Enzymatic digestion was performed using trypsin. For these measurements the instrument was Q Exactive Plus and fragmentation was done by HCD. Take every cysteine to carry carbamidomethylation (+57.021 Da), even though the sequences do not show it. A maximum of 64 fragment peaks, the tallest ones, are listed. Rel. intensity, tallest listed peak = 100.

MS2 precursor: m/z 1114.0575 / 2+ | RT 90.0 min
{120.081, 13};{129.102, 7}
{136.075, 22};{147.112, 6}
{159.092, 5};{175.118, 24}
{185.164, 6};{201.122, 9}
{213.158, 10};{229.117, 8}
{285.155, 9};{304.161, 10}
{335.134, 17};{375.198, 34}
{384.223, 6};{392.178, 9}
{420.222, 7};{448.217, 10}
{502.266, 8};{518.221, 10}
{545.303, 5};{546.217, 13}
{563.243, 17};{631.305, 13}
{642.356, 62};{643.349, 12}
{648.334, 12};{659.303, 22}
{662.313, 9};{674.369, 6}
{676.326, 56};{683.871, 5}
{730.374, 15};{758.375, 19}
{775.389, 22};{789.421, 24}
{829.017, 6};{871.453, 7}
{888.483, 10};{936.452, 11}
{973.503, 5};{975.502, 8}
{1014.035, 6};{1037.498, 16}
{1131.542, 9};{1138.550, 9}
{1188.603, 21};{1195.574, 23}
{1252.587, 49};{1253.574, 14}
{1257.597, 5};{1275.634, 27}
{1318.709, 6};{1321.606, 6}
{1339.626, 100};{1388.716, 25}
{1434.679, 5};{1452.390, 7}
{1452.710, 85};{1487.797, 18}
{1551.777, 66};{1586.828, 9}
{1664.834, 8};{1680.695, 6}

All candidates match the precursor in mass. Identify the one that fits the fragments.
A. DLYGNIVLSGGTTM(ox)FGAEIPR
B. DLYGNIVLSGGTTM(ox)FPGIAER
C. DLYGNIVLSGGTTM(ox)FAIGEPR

B. Matched fragment ions of the b and y series: 18 for A, 21 for B and 18 for C.

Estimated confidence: 99%
Fragment annotation: 120.081 is imm. F | 136.075 is imm. Y | 175.118 is y(1) | 185.164 is internal-IV-CO | 201.122 is a(2) | 213.158 is internal-IV | 229.117 is b(2) | 285.155 is internal-GNI | 304.161 is y(2) | 335.134 is internal-YGN | 375.198 is y(3) | 384.223 is internal-GNIV | 392.178 is b(3) | 448.217 is internal-LYGN | 545.303 is y(5) | 546.217 is b(5)-NH3 | 563.243 is b(5) | 642.356 is y(6) | 648.334 is a(6) | 659.303 is b(6)-NH3 | 676.326 is b(6) | 758.375 is b(7)-NH3 | 775.389 is b(7) | 789.421 is y(7) | 871.453 is b(8)-NH3 | 888.483 is b(8) | 936.452 is y(8) | 973.503 is y(9)-CH4SO | 975.502 is b(9) | 1037.498 is y(9) | 1138.550 is y(10) | 1188.603 is y(12)-CH4SO | 1195.574 is y(11) | 1252.587 is y(12) | 1275.634 is y(13)-CH4SO | 1321.606 is y(13)-H2O | 1339.626 is y(13) | 1388.716 is y(14)-CH4SO | 1452.710 is y(14) | 1551.777 is y(15)